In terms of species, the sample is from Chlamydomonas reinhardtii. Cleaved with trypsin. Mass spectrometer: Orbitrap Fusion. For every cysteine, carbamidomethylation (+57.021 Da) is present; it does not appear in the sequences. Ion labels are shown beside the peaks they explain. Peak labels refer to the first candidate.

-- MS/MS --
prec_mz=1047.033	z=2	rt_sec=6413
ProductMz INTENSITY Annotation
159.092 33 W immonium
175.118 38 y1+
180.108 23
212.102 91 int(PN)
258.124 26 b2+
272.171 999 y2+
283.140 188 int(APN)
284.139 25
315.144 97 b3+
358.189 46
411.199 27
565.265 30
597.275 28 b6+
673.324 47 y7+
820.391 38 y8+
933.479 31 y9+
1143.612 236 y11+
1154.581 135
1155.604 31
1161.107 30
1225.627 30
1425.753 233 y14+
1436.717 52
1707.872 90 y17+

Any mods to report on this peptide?
None.

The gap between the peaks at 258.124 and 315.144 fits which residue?
The residue matching the gap of 57.020 is glycine (G), residue mass 57.021.

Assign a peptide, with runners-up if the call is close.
{"WAGAPNAPGQPLLFGASADPR": "99%"}

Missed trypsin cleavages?
It has none.

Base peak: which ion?
Identity of m/z 272.171: y2+ - the last 2 residues (PR), charge 1+.